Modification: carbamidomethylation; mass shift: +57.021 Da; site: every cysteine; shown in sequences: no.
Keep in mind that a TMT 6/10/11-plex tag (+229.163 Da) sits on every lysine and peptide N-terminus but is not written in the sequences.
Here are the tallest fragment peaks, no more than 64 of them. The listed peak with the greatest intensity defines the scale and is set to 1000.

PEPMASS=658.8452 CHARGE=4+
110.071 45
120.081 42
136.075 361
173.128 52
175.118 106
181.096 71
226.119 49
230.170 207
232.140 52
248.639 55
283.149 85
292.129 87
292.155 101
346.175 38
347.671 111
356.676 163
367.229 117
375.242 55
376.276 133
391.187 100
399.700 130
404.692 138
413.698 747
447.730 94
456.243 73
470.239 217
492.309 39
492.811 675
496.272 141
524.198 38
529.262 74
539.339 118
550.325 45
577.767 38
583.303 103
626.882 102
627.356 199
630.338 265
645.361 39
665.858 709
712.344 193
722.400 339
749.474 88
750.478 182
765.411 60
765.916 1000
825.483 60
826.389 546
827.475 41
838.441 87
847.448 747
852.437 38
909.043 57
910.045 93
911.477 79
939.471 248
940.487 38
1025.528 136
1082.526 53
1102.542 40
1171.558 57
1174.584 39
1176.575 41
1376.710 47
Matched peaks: 175.118 -> y1; 627.356 -> y5; 492.811 -> y6^2; 550.325 -> y7^2; 630.338 -> y8^2; 665.858 -> y9^2; 722.400 -> y10^2; 765.916 -> y11^2; 847.448 -> y12^2; 1025.528 -> y15^2; 367.229 -> b1; 496.272 -> b2; 248.639 -> b2^2; 583.303 -> b3; 292.155 -> b3^2; 712.344 -> b4; 356.676 -> b4^2; 826.389 -> b5; 413.698 -> b5^2; 939.471 -> b6; 470.239 -> b6^2; 1102.542 -> b7; 838.441 -> y12-H2O^2; 283.149 -> b3-H2O^2; 347.671 -> b4-H2O^2; 404.692 -> b5-H2O^2; 1171.558 -> b8-H2O; 911.477 -> a6; 226.119 -> PQ internal; 110.071 -> Imm-H; 136.075 -> Imm-Y; 230.170 -> whole tag
Suggested sequence: HESENLYSIACDKPQQVR (99%)
Modifications: only the fixed ones | Calculated mass: 2631.3481 Da | Error: +1.4 ppm | Share of listed intensity explained: 79% | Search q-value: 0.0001 | Taxon: Felis catus | Neutral mass: 2631.352 Da

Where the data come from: Species of origin: Felis catus. Experimental condition: material: kidney medulla. Digestion of the proteins employed trypsin. Spectra from Orbitrap Fusion Lumos.